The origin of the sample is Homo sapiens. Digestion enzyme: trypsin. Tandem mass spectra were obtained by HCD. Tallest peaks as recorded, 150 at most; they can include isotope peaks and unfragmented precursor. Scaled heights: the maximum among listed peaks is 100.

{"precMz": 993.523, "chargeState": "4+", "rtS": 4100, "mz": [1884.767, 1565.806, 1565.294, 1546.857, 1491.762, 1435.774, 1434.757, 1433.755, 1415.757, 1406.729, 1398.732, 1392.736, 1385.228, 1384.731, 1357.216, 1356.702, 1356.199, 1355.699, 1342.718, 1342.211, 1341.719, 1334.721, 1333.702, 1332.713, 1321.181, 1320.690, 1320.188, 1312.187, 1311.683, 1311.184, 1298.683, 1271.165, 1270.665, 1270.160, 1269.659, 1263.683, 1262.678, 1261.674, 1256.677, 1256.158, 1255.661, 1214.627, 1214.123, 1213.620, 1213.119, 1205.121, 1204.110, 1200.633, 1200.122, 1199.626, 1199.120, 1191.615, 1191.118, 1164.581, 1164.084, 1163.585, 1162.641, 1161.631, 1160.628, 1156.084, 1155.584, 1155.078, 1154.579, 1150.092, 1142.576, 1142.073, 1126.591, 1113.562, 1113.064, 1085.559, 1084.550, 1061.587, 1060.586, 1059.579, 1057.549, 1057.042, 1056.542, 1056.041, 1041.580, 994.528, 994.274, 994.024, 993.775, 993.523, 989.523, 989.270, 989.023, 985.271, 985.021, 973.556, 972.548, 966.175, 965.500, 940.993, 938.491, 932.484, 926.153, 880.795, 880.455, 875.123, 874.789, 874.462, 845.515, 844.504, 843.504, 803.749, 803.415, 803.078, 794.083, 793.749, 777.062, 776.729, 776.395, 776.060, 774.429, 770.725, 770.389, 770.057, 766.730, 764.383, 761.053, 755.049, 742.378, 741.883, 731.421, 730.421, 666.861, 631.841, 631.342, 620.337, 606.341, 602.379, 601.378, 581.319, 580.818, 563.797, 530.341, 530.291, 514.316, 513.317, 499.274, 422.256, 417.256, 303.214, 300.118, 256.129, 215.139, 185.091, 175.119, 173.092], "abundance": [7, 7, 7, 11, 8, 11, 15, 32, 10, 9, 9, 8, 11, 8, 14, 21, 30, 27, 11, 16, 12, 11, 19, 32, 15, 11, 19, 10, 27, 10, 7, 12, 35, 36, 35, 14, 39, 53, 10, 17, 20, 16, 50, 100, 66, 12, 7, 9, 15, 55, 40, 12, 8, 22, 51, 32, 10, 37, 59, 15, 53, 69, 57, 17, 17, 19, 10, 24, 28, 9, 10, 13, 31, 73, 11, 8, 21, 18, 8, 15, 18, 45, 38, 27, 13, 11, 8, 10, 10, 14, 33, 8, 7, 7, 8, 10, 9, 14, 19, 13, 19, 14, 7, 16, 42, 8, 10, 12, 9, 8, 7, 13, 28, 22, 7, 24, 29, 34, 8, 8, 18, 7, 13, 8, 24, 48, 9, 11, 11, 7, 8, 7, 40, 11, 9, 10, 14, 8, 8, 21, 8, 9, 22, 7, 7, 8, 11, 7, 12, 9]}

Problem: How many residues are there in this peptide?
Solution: Length: 35 residues.

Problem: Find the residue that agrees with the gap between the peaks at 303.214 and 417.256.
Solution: The step is 114.042; asparagine (N) has residue mass 114.043 and matches it.

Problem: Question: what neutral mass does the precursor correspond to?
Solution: Using (m/z − 1.00728) × 4, the mass is 3970.063 Da.

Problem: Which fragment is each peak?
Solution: 175.119 y1, 303.214 y2, 417.256 y3, 530.341 y4, 601.378 y5, 730.421 y6, 843.504 y7, 422.256 y7(2+), 972.548 y8, 1059.579 y9, 530.291 y9(2+), 1160.628 y10, 580.818 y10(2+), 1261.674 y11, 631.342 y11(2+), 1332.713 y12, 666.861 y12(2+), 1433.755 y13, 1546.857 y14, 513.317 b4, 499.274 b8(2+), 1126.591 b9, 563.797 b9(2+), 620.337 b10(2+), 741.883 b12(2+), 940.993 b15(2+), 1056.041 b17(2+), 1084.550 b18(2+), 1113.064 b19(2+), 742.378 b19(3+), 1163.585 b20(2+), 776.060 b20(3+), 1213.119 b21(2+), 1269.659 b22(2+), 1320.188 b23(2+), 880.455 b23(3+), 1355.699 b24(2+), 1415.757 y13-H2O, 932.484 b15-NH3(2+), 1154.579 b20-H2O(2+), 1204.110 b21-H2O(2+), 1311.184 b23-H2O(2+), 1311.683 b23-NH3(2+), 1491.762 b27-NH3(2+), 989.023 parent-H2O(4+), 989.270 parent-NH3(4+), 993.523 parent(4+), 173.092 TA internal, 215.139 LT internal, 514.316 b4 iso1, 581.319 y10(2+) iso1, 602.379 y5 iso1, 631.841 y11(2+) iso1, 731.421 y6 iso1, 776.395 b20(3+) iso1, 776.729 b20(3+) iso2, 777.062 b20(3+) iso3, 844.504 y7 iso1, 845.515 y7 iso2, 880.795 b23(3+) iso1, 973.556 y8 iso1, 989.523 parent-NH3(4+) iso1, 993.775 parent(4+) iso1, 994.024 parent(4+) iso2, 994.274 parent(4+) iso3, 1056.542 b17(2+) iso1, 1057.042 b17(2+) iso2, 1057.549 b17(2+) iso3, 1060.586 y9 iso1, 1061.587 y9 iso2, 1113.562 b19(2+) iso1, 1155.078 b20-H2O(2+) iso1, 1155.584 b20-H2O(2+) iso2, 1156.084 b20-H2O(2+) iso3, 1161.631 y10 iso1, 1162.641 y10 iso2, 1164.084 b20(2+) iso1, 1164.581 b20(2+) iso2, 1213.620 b21(2+) iso1, 1214.123 b21(2+) iso2, 1214.627 b21(2+) iso3, 1262.678 y11 iso1, 1263.683 y11 iso2, 1270.160 b22(2+) iso1, 1270.665 b22(2+) iso2, 1271.165 b22(2+) iso3, 1312.187 b23-NH3(2+) iso1, 1320.690 b23(2+) iso1, 1321.181 b23(2+) iso2, 1356.199 b24(2+) iso1, 1356.702 b24(2+) iso2, 1434.757 y13 iso1

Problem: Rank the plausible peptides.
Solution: KRLDQVEQELNELRETEGGTVLTATTSELEAINKR
Conf.: confident